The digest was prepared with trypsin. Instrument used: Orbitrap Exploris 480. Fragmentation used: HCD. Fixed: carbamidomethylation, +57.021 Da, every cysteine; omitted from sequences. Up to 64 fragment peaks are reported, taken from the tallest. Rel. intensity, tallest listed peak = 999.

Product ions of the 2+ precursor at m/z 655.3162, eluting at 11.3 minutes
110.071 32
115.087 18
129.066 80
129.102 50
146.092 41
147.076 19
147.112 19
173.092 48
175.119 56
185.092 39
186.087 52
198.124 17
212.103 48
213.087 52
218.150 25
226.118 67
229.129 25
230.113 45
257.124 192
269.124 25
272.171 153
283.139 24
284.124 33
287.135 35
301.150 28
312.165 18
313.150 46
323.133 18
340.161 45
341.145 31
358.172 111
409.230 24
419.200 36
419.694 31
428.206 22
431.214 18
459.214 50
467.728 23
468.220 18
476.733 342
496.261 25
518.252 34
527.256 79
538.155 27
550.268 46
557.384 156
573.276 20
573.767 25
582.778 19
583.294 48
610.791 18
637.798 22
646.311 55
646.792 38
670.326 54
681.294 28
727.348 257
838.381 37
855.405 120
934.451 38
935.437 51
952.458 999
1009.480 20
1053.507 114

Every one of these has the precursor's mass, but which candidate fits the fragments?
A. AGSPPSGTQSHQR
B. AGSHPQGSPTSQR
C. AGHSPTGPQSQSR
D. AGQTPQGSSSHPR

Which one? D, AGQTPQGSSSHPR. How many b and y ions does each candidate match? 3 for A, 2 for B, 2 for C and 14 for D.

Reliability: near certain
Matched peaks:
175.119  y1
272.171  y2
409.230  y3
496.261  y4
670.326  y6
855.405  y8
428.206  y8^2
952.458  y9
476.733  y9^2
1053.507  y10
527.256  y10^2
129.066  b2
257.124  b3
358.172  b4
838.381  y8-NH3
419.200  y8-H2O^2
419.694  y8-NH3^2
934.451  y9-H2O
935.437  y9-NH3
467.728  y9-H2O^2
468.220  y9-NH3^2
518.252  y10-H2O^2
582.778  y11-NH3^2
610.791  y12-H2O^2
340.161  b4-H2O
341.145  b4-NH3
229.129  a3
646.311  prec-H2O^2
186.087  internal GQ
198.124  internal PQ-CO
212.103  internal QT-H2O
226.118  internal PQ
230.113  internal QT
269.124  internal GQT-H2O
283.139  internal PQG
287.135  internal GQT
110.071  imm. H